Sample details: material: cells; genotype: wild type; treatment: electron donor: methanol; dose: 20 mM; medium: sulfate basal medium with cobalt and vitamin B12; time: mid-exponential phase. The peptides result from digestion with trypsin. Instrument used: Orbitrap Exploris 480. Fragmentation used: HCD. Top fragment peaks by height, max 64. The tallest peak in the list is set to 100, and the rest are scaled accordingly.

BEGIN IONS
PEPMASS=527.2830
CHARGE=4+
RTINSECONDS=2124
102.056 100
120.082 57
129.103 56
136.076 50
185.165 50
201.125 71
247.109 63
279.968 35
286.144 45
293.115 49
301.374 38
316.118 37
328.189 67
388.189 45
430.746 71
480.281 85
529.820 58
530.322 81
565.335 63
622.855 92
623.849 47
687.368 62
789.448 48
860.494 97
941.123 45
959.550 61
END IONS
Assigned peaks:
  102.06 a_1
  129.10 y_1-H2O
  136.08 Imm-Y
  293.12 b_2
  328.19 internal LVD
  388.19 b_3-H2O
  430.75 y_8^2
  480.28 y_9^2
  529.82 y_10^2
  565.34 y_11^2
  622.86 y_12^2
  687.37 y_13^2
  789.45 y_7
  860.49 y_8
  959.55 y_9
Shortlist: {"EYLVDLEDAVVAVKKDDGK": "90%"}
Modifications: none; Chemical formula: C93H152N22O33; Precursor error: +6.5 ppm; Intensity explained: 64%; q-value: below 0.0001; From protein: DUF1269 domain-containing protein (C3Y92_15090, A0A4P6HMQ2); Residues: 28-46; Measured neutral mass: 2105.103 Da